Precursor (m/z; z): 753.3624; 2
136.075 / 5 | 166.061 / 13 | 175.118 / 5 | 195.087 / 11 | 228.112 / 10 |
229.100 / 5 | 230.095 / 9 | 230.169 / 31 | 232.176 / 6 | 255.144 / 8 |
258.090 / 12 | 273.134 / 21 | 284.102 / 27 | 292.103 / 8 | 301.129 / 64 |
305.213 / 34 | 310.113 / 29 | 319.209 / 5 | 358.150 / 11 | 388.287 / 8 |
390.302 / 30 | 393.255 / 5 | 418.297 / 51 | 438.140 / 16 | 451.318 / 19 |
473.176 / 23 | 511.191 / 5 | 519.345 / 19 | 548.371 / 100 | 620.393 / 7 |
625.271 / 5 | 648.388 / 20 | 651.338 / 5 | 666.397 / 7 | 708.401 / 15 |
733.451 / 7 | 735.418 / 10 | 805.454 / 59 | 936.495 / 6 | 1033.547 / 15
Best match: YHGDPMPC(cam)PK(tmtpro), very high, 99%
Calculated mass: 1504.7127 Da; Backbone bonds with an ion: 8 of 9
Ions assigned:
| m/z | ion |
|---|---|
| 451.318 | y(1) |
| 548.371 | y(2) |
| 708.401 | y(3) |
| 805.454 | y(4) |
| 936.495 | y(5) |
| 1033.547 | y(6) |
| 301.129 | b(2) |
| 358.150 | b(3) |
| 473.176 | b(4) |
| 273.134 | a(2) |
| 195.087 | int. HG |
| 229.100 | int. PM |
| 230.095 | int. PC(cam)-CO |
| 258.090 | int. PC(cam) |
| 310.113 | int. HGD |
| 136.075 | imm. Y |
| 305.213 | whole tag |

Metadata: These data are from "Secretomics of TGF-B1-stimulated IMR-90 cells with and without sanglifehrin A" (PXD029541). The sample under study is from Homo sapiens. The study asks whether the natural product sanglifehrin A, which targets the collagen chaperone cyclophilin B, reduces collagen secretion by activated myofibroblasts. The secreted proteins of TGF-beta1-stimulated IMR-90 lung fibroblasts, with and without sanglifehrin A, were profiled by TMT-labelled quantitative proteomics. Each run holds a fraction of one multiplexed pool. The sample: strain: IMR-90; material: lung fibroblast culture supernatant (secretome); method: TMT multiplexed, Orbitrap Fusion Lumos; extract: tryptic peptides. Proteins were subjected to digestion with trypsin.